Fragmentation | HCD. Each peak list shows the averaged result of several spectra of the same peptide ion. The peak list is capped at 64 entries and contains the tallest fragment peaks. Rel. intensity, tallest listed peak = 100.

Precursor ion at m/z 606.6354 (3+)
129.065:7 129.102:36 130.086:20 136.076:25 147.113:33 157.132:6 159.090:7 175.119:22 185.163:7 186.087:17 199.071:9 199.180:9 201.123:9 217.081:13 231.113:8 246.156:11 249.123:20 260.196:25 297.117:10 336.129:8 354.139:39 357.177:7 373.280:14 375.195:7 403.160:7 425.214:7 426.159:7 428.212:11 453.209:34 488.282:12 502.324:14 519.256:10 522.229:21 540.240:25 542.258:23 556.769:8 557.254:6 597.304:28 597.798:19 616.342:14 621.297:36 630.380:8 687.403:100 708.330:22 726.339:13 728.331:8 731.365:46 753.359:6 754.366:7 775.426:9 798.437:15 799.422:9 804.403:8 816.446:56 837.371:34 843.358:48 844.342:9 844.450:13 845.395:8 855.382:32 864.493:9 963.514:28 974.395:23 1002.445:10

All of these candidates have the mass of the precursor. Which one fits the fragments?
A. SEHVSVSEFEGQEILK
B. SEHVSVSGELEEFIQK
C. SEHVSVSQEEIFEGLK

Answer A: SEHVSVSEFEGQEILK.

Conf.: 99%
Assignments: 129.10 [y(1)-H2O], 130.09 [y(1)-NH3], 147.11 [y(1)], 186.09 [int(GQ)], 199.07 [b(2)-H2O], 217.08 [b(2)], 260.20 [y(2)], 336.13 [b(3)-H2O], 354.14 [b(3)], 373.28 [y(3)], 425.21 [a(4)], 428.21 [int(GQEI)], 453.21 [b(4)], 502.32 [y(4)], 522.23 [b(5)-H2O], 540.24 [b(5)], 621.30 [b(6)-H2O], 630.38 [y(5)], 687.40 [y(6)], 708.33 [b(7)-H2O], 726.34 [b(7)], 798.44 [y(7)-H2O], 799.42 [y(7)-NH3], 816.45 [y(7)], 837.37 [b(8)-H2O], 855.38 [b(8)], 963.51 [y(8)], 1002.45 [b(9)]